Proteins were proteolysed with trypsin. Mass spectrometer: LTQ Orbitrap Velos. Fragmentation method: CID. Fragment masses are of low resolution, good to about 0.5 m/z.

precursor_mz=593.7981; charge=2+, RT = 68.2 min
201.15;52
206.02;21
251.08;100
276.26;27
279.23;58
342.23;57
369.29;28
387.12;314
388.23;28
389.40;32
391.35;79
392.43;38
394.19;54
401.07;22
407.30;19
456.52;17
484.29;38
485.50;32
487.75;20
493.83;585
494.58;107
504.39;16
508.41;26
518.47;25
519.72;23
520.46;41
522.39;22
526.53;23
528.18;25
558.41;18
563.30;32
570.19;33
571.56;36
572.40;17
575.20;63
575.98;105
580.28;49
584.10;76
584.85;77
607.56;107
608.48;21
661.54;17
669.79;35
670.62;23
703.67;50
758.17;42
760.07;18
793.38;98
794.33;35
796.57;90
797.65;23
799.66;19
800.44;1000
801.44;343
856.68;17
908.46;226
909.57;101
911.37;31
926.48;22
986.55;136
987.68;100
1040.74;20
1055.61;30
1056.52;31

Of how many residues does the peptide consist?
Residues: 11.

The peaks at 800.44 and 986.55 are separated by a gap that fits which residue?
Delta = 186.11; match: tryptophan (W) (residue mass 186.08).

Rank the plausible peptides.
AEWPGGPTPFK
ID confidence: 0.99

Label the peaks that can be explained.
800.44 [y8], 493.83 [y9++], 801.44 [y8 iso1], 387.12 [b3], 986.55 [y9], 987.68 [y9 iso1], 796.57 [b8], 391.35 [y3], 584.85 [precursor-H2O++], 201.15 [b2], 580.28 [b6-H2O], 484.29 [b4], 369.29 [b3-H2O], 388.23 [b3 iso1], 276.26 [y2-H2O], 797.65 [b8 iso1]